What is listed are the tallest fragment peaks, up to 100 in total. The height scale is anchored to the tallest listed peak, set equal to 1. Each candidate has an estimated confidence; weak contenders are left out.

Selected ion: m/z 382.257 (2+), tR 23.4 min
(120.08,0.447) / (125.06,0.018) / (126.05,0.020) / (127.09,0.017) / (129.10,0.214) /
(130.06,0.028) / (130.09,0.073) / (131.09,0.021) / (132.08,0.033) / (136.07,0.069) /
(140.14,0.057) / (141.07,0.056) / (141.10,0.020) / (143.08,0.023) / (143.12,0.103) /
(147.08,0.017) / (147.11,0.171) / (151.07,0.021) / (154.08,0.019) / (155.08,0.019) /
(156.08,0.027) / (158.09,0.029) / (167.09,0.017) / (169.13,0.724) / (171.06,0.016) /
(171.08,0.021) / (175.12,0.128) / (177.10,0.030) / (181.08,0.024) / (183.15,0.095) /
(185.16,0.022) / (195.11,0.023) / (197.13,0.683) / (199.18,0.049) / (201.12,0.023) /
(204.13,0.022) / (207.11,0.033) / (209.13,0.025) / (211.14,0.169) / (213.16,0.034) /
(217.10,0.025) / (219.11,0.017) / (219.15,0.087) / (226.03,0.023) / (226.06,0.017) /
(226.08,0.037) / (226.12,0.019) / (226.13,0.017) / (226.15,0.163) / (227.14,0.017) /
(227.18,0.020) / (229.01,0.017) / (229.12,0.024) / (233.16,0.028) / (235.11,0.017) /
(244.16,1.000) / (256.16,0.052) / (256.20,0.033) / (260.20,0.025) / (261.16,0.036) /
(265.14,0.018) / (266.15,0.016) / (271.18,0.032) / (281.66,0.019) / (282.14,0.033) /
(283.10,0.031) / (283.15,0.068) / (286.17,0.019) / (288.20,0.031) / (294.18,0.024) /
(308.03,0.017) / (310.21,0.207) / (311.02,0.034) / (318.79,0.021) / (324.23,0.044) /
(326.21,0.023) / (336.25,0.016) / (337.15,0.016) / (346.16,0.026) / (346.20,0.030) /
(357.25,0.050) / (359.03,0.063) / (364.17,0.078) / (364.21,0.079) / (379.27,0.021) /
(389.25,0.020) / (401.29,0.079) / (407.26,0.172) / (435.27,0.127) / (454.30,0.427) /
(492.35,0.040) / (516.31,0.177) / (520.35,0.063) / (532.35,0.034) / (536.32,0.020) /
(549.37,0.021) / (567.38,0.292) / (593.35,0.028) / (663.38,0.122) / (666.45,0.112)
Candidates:
1. PVIPLPK (prob. 99%)
Modifications: none
Elemental formula: C38H66N8O8
Matched intensity: 60%
Neutral mass: 762.499 Da
Interpreted peaks: {"y2": 244.16, "a2": 169.13, "b2": 197.13, "y4": 454.30, "y5": 567.38, "y1-H2O": 129.10, "b3": 310.21, "b4": 407.26, "y1": 147.11, "int. IP": 211.14, "y2-H2O": 226.15, "y6": 666.45, "int. IP-CO": 183.15, "y1-NH3": 130.09, "b5": 520.35, "y3": 357.25, "int. IPL": 324.23, "a5": 492.35, "int. VI": 213.16, "int. VI-CO": 185.16, "a4": 379.27, "b4-H2O": 389.25, "y2-NH3": 227.14}

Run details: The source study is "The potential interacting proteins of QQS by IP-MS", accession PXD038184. Taxon: Arabidopsis thaliana. Sample conditions: material: anthers; time: flower stage 12-15; extract: immunoprecipitate. Protein cleavage by trypsin. For these measurements the instrument was LTQ and fragmentation was done by HCD.